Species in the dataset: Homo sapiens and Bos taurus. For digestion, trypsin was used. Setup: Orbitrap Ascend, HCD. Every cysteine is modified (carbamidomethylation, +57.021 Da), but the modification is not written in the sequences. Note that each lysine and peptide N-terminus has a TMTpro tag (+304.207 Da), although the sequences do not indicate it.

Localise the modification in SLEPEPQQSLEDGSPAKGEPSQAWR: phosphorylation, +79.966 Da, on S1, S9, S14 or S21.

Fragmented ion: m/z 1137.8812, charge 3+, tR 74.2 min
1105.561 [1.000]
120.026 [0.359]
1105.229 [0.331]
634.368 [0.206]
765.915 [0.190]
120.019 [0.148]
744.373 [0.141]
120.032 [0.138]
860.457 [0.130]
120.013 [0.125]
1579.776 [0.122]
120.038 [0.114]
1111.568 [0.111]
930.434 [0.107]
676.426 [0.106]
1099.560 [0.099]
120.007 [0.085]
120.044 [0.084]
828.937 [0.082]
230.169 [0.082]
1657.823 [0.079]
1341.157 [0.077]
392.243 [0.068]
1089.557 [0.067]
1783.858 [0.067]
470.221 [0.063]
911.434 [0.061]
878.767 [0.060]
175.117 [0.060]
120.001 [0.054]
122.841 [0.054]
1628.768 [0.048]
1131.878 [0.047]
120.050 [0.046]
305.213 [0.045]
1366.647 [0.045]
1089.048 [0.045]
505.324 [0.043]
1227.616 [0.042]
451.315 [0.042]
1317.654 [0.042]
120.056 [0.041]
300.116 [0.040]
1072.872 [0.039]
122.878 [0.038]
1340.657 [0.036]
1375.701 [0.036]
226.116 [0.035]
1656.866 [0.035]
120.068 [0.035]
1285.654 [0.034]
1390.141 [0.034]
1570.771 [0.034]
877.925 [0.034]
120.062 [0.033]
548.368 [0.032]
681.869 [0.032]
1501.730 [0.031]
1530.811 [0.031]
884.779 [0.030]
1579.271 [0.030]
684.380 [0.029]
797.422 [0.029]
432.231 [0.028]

y13(2+) at 877.925 and b12 at 1657.823 can be explained by S14 but not by S9. S14, not S21, is consistent with y6 at 744.373, y11(2+) at 765.915 and y8 at 930.434. Agreement with b3 at 634.368, b5 at 860.457 and b12 at 1657.823 is found for S14 but not for S1. So it is S14: SLEPEPQQSLEDGS[Phospho]PAKGEPSQAWR.

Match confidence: confident
Fragment annotation:
175.117	y1
305.213	tag ion
392.243	b1
432.231	y3
505.324	b2
634.368	b3
681.869	y9(2+)
744.373	y6
765.915	y11(2+)
828.937	y13-H3PO4(2+)
860.457	b5
877.925	y13(2+)
930.434	y8
1105.229	parent-H3PO4(3+)
1105.561	parent-H3PO4(3+) isotope
1131.878	parent-H2O(3+)
1227.616	y20-H3PO4(2+)
1285.654	b19-H3PO4(2+)
1340.657	y22-H3PO4(2+)
1341.157	y22-H3PO4(2+) isotope
1530.811	y11
1656.866	y13-H3PO4
1657.823	b12
1783.858	b14-H3PO4